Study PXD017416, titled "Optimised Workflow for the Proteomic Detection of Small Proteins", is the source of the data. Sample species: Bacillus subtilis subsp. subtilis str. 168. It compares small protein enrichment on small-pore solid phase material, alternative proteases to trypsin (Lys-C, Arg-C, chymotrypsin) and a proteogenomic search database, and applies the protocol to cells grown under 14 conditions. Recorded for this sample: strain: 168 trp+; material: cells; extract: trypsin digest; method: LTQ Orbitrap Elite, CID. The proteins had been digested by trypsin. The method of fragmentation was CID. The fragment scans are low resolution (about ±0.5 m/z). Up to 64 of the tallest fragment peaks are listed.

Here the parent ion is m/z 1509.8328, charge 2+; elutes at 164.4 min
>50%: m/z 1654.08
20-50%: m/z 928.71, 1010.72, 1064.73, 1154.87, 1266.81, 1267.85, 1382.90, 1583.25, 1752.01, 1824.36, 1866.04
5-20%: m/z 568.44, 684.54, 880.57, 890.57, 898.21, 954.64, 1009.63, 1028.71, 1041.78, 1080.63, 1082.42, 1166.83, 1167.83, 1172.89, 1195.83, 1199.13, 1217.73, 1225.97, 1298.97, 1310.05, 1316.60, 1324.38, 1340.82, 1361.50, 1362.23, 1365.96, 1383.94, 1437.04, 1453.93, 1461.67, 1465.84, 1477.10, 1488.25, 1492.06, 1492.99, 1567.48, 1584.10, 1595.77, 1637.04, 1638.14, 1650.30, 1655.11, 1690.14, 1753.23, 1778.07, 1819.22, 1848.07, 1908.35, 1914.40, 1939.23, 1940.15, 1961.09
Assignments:
928.71,y9
1041.78,y10
1154.87,y11
1267.85,y12
1382.90,y13
1453.93,y14
1583.25,y15
1654.08,y16
1824.36,y18
1939.23,y19
1009.63,b9
1080.63,b10
1195.83,b11
1266.81,b12
1365.96,b13
1637.04,b16
1752.01,b17
568.44,b5-H2O
1848.07,b18-NH3
1961.09,b19-NH3
1167.83,a11
1437.04,b14 or y14-NH3
1383.94,y13 M+1
1584.10,y15 M+1
1638.14,b16 M+1
1655.11,y16 M+1
Top hit: [+57.0215]-TLISNPVNIADAVAEADLLIC[+57.0215]AVLIPGAK
Match probability: 40%
Other contenders: another sequence or form [60%]
Precursor neutral mass: 3017.651 Da